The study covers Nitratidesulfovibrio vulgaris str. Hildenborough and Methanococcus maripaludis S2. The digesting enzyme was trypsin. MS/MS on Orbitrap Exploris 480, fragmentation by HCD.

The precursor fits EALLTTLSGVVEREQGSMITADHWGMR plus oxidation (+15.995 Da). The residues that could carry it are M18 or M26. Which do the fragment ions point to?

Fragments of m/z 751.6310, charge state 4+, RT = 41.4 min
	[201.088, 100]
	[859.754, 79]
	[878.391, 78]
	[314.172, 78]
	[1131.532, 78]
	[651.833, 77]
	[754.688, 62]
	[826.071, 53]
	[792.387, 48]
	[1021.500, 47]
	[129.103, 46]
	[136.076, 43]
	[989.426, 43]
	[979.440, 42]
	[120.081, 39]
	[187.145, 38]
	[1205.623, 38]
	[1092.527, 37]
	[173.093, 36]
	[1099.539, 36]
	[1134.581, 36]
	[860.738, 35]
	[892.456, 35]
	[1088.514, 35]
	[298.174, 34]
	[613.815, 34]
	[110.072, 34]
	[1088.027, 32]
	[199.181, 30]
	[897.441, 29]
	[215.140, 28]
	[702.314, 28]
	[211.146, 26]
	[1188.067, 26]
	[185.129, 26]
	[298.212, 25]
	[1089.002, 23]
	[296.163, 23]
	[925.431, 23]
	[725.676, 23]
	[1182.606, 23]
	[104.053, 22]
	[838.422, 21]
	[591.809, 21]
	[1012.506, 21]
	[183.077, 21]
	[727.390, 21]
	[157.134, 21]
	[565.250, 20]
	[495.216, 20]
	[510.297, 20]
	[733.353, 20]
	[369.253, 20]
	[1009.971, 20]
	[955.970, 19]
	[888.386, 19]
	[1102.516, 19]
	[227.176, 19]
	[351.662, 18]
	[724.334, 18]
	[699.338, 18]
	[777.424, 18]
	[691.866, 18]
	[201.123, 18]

Modification site M26, peptide EALLTTLSGVVEREQGSMITADHWGM[+15.9949]R. Modification at M26 explains y4 at 565.250, y5 at 702.314 and y8 at 989.426; modification at M18 does not.

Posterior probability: 0.99
Fragment ions: 104.053: M immonium | 110.072: H immonium | 173.093: a2 | 183.077: b2-H2O | 187.145: internal LT-CO | 199.181: internal LL-CO | 201.088: b2 | 201.123: internal LS | 215.140: internal LT | 227.176: internal LL | 296.163: b3-H2O | 314.172: b3 | 351.662: y5^2+ | 495.216: y8^2+ | 510.297: b5-H2O | 565.250: y4 | 702.314: y5 | 725.676: y19^3+ | 754.688: y20^3+ | 792.387: y21^3+ | 826.071: y22^3+ | 859.754: y23^3+ | 888.386: y7 | 897.441: y24^3+ | 925.431: y8-CH4SO | 989.426: y8 | 1009.971: y17^2+ | 1088.027: y19^2+ | 1102.516: y9 | 1131.532: y20^2+ | 1188.067: y21^2+
Apparently also in the isolation window: ALLALEDGFVLEGR [z=2] - 185.129: b2 | 298.212: b3 | 369.253: b4 | 777.424: y7 | 892.456: y8 | 1021.500: y9 | 1134.581: y10 | 1205.623: y11